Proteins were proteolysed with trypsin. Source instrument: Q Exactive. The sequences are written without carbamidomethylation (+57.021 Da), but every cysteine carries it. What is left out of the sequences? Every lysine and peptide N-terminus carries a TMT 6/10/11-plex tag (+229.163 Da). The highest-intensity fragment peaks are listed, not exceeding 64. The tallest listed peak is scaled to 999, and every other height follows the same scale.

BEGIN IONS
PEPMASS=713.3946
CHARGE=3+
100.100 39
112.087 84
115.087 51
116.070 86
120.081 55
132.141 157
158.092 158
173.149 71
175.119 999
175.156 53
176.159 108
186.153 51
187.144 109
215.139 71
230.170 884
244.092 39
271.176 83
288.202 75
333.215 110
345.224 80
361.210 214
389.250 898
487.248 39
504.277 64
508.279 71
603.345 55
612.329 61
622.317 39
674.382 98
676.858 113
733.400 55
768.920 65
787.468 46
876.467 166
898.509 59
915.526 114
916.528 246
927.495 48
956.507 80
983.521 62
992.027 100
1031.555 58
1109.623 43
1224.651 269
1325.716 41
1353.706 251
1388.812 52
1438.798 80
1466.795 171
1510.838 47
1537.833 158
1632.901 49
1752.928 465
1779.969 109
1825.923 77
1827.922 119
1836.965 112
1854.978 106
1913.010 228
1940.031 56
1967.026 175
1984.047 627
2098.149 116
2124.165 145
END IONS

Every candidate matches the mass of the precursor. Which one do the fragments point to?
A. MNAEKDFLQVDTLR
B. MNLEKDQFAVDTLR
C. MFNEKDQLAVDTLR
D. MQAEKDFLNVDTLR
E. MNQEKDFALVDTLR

C, namely MFNEKDQLAVDTLR.

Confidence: confident
Interpreted peaks:
112.087	immonium R-NH3
120.081	immonium F
158.092	y1-NH3
175.119	y1
230.170	intact tag
271.176	y2-NH3
288.202	y2
333.215	a1
361.210	b1
389.250	y3
487.248	y4-NH3
504.277	y4
508.279	b2
603.345	y5
612.329	b6^2
622.317	b3
674.382	y6
787.468	y7
915.526	y8